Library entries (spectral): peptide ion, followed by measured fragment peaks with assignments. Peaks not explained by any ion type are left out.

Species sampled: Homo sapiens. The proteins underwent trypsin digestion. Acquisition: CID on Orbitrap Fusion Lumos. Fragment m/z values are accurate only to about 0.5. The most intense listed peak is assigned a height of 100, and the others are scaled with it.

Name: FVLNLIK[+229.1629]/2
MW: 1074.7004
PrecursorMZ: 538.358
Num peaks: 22
219.14 5 a2
247.12 9 b2
360.15 7 b3
376.25 69 y1
415.23 21 y5^2
457.18 6 b4-17
474.24 13 b4
489.38 100 y2
529.52 33 precursor-18^2
559.31 6 a5
570.27 28 b5-17
571.30 2 b5-17 M+1
587.32 46 b5
588.29 3 b5 M+1
602.40 15 y3
672.43 3 a6
683.39 17 b6-17
700.40 27 b6
701.24 3 b6 M+1
716.47 19 y4
717.57 3 y4 M+1
829.57 12 y5
Conf.: confident

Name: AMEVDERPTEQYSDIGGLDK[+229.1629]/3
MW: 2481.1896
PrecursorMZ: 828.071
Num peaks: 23
376.19 24 y1
491.30 62 y2
492.29 10 y2 M+1
604.38 20 y3
605.35 6 y3 M+1
643.98 7 b11^2
661.42 37 y4
662.45 14 y4 M+1
675.24 6 b6
718.41 100 y5
719.39 30 y5 M+1
725.55 16 b12^2
769.02 13 b13^2 or y12-18^2
883.21 54 b15^2
904.63 6 y14^2
911.86 45 b16^2
940.19 37 b17^2
996.88 79 b18^2
1026.78 10 y16^2
1033.62 7 y8
1034.57 5 y8 M+1
1054.36 23 b19^2
1158.48 5 b10
Conf.: confident

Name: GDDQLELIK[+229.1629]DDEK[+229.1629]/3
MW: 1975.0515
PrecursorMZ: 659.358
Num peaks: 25
376.30 17 y1
416.24 3 b4
505.41 19 y2
511.27 3 b5-18
512.27 7 b5-17
529.26 10 b5
530.24 3 b5 M+1
546.91 100 y5^2
603.46 54 y6^2
620.41 13 y3
621.39 23 b9^2
640.26 5 b6-18
678.96 5 b10^2
717.41 3 y4-18
724.55 64 y8^2
735.39 34 y4
753.36 5 b7-18
771.38 16 b7
772.38 3 b7 M+1
781.07 25 y9^2
801.04 13 b12^2
866.42 5 b8-18
867.35 3 b8-18 M+1
884.42 25 b8
885.40 6 b8 M+1
Conf.: confident

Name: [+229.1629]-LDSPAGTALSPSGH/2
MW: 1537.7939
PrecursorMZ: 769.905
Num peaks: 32
300.09 4 y3
343.23 3 b1
379.17 5 y4-18
397.16 47 y4
458.27 26 b2
466.29 2 y5-18
484.17 26 y5
545.33 10 b3
579.26 2 y6-18
597.33 7 y6
668.37 8 y7
713.36 8 b5
760.88 31 precursor-18^2
826.41 6 y9
853.43 2 b7-18
871.48 11 b7
924.53 3 b8-18
942.46 20 b8
994.49 8 y11
1027.64 2 a9
1055.60 53 b9
1063.54 3 y12-18
1081.51 24 y12
1114.68 3 a10
1124.62 18 b10-18
1142.62 100 b10
1143.62 3 b10 M+1
1196.52 4 y13
1326.69 9 b12
1365.71 4 b13-18
1383.71 28 b13
1384.60 2 b13 M+1
Conf.: confident

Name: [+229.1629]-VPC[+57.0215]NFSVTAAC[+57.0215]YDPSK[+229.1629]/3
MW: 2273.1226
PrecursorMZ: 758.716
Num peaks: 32
280.83 9 y3^2
329.24 14 b1
376.24 7 y1
463.34 6 y2
499.94 9 y6^2
535.25 5 y7^2
559.06 27 b8-18^2
560.34 97 y3
561.32 35 y3 M+1
568.06 15 b8^2
570.99 6 y8^2
594.27 52 b9-18^2
603.57 30 b9^2
630.04 4 b10-18^2
639.11 100 b10^2
675.38 56 y4
676.36 23 y4 M+1
682.28 11 b4-18
683.24 6 b4-18 M+1
719.09 23 b11^2
800.65 9 b12^2
838.45 34 y5
839.47 19 y5 M+1
847.43 7 b5
858.19 11 b13^2
998.49 23 y6
999.46 18 y6 M+1
1033.55 20 b7
1069.44 13 y7
1134.56 6 b8
1205.55 9 b9
1276.58 12 b10
Conf.: confident

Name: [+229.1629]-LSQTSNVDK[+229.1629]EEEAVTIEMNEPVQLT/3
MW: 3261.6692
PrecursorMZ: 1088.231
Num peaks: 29
557.29 11 y5
716.40 4 b9^2
780.95 2 b10^2
800.47 3 y7
909.99 12 b12^2
931.39 9 y8
941.42 3 b7-18
945.49 15 b13^2
959.57 3 b7
986.08 2 b14-18^2
995.01 64 b14^2
1036.50 37 b15-18^2
1045.53 23 b15^2
1060.48 46 y9
1061.42 9 y9 M+1
1074.59 3 b8
1093.13 17 b16-18^2
1102.06 22 b16^2
1166.59 26 b17^2
1173.42 5 y10
1232.09 12 b18^2
1274.53 21 y11
1275.57 2 y11 M+1
1289.17 17 b19^2
1353.64 100 b20^2 or y22^2
1373.68 2 y12
1451.74 24 b22^2 or y24-18^2
1460.77 2 y24^2
1515.66 7 b23^2
Conf.: confident